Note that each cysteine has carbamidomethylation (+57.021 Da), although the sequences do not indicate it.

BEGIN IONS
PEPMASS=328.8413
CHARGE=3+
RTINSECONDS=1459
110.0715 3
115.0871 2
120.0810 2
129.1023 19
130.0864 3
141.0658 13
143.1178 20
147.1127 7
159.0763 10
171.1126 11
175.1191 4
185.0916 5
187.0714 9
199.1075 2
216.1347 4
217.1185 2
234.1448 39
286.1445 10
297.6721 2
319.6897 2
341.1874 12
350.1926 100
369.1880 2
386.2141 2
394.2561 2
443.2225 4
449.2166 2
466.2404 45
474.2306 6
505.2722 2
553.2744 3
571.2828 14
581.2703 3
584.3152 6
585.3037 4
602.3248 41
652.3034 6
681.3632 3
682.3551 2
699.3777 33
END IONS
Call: VADPPRDSK [almost certain, 99%]
Modified residues: none | Molecular formula: C41H69N13O15 | Precursor mass error: -1.6 ppm | Cleavages seen: 7 of 8 | Residues whose order the peaks leave open: R6-D7
Ion assignments: y1-H2O = 129.10, y1-NH3 = 130.09, a2 = 143.12, y1 = 147.11, int(AD-CO) = 159.08, b2 = 171.11, int(AD) = 187.07, y2-H2O = 216.13, y2-NH3 = 217.12, y2 = 234.14, y6-H2O++ = 341.19, y6++ = 350.19, int(PRD) = 369.19, y8++ = 443.22, int(DPPR) = 466.24, y4 = 505.27, int(PPRDS) = 553.27, y5-H2O = 584.32, y5-NH3 = 585.30, y5 = 602.32, y6-H2O = 681.36, y6-NH3 = 682.36, y6 = 699.38

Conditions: Origin (species): Homo sapiens. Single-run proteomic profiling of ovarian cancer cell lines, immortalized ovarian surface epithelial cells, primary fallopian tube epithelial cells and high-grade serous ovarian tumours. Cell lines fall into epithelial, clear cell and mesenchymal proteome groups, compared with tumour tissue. Experimental condition: material: cell line; strain: PEO1. Digestion enzyme: trypsin. Fragmentation = HCD.